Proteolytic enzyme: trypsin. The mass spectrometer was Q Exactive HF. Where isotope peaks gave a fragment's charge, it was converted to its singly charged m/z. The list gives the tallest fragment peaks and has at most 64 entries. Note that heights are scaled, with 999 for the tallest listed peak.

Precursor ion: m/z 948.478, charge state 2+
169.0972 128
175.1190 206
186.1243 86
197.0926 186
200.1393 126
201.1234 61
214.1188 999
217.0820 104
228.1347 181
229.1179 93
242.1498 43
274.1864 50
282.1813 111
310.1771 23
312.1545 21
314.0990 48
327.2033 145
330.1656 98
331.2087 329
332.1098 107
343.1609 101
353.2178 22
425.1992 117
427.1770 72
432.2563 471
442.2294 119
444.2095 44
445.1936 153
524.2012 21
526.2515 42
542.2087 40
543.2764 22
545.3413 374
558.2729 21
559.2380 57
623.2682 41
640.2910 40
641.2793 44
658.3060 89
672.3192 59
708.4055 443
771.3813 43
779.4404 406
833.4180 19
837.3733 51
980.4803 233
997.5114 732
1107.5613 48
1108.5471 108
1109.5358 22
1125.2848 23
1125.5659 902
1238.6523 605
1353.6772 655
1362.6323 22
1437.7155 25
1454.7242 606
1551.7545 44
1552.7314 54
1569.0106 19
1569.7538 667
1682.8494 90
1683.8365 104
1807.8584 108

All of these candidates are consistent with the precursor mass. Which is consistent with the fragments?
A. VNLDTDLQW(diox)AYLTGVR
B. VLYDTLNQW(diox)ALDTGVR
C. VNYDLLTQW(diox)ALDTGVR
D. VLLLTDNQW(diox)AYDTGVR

A, namely VNLDTDLQW(diox)AYLTGVR. Counting the matched b and y ions gives 20 for A, 4 for B, 6 for C and 4 for D.

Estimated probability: 90%
Matched peaks: 175.12 y1 | 186.12 a2 | 197.09 b2-17 | 200.14 internal-NL-28 | 201.12 internal-LD-28 | 214.12 b2 | 217.08 internal-DT | 228.13 internal-NL | 229.12 internal-LD | 242.15 internal-LQ | 274.19 y2 | 310.18 b3-17 | 312.15 internal-LDT-18 | 314.10 internal-DTD-18 | 327.20 b3 | 330.17 internal-LDT | 331.21 y3 | 332.11 internal-DTD | 343.16 internal-NLD | 425.20 b4-17 | 432.26 y4 | 442.23 b4 | 444.21 internal-NLDT | 445.19 internal-LDTD | 526.25 b5-17 | 543.28 b5 | 545.34 y5 | 640.29 b6-18 | 641.28 b6-17 | 658.31 b6 | 708.41 y6 | 771.38 b7 | 779.44 y7 | 833.42 y14-17^2+ | 980.48 y8-17 | 997.51 y8 | 1107.56 y9-18 | 1108.55 y9-17 | 1125.57 y9 | 1238.65 y10 | 1353.68 y11 | 1454.72 y12 | 1551.75 y13-18 | 1552.73 y13-17 | 1569.75 y13 | 1682.85 y14